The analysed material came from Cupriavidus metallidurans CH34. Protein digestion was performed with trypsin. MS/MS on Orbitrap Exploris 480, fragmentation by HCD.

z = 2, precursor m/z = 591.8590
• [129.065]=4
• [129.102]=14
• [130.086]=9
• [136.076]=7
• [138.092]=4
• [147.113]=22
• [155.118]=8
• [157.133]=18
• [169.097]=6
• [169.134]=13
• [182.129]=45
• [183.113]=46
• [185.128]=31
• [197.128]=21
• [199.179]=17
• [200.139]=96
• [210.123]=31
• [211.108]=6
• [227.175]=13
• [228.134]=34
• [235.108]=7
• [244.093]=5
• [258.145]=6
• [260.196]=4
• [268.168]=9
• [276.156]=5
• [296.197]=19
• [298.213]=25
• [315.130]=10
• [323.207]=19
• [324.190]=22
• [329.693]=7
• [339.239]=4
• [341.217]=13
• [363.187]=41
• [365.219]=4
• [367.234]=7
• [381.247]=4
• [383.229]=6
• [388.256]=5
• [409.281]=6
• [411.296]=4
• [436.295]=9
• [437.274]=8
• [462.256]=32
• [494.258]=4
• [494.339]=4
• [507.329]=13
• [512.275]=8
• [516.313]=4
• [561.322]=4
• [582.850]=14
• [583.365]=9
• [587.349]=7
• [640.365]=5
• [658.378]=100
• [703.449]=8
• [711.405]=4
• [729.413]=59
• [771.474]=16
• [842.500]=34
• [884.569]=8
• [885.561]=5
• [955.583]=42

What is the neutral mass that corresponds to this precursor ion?
Mass (neutral) 1181.703 Da, computed as (m/z − 1.00728) × 2.

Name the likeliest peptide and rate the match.
* QVLLAPVVSEK	0.99

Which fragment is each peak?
{"y6": 658.38, "a2": 200.14, "y7": 729.41, "y9": 955.58, "y3": 363.19, "y8": 842.50, "b2": 228.13, "y4": 462.26, "b2-H2O": 210.12, "int(LA)": 185.13, "int(LLA)": 298.21, "b3-NH3": 324.19, "y1": 147.11, "int(PV)": 197.13, "b3-H2O": 323.21, "int(PVV)": 296.20, "int(LA-CO)": 157.13, "int(LL-CO)": 199.18, "y1-H2O": 129.10, "precursor-H2O²⁺": 582.85, "b5-H2O": 507.33, "int(PV-CO)": 169.13, "int(LL)": 227.18, "b3": 341.22, "b4-H2O": 436.30, "y1-NH3": 130.09, "int(APV)": 268.17, "b4-NH3": 437.27, "int(PVVSE)": 512.28, "b7-H2O": 703.45, "y6²⁺": 329.69, "int(APVV)": 367.23, "y2-H2O": 258.15, "b2-NH3": 211.11, "int(PVVS)": 383.23, "int(AP)": 169.10, "y2": 276.16, "y6-H2O": 640.37, "y5": 561.32, "y7-H2O": 711.41, "int(LAPV)": 381.25}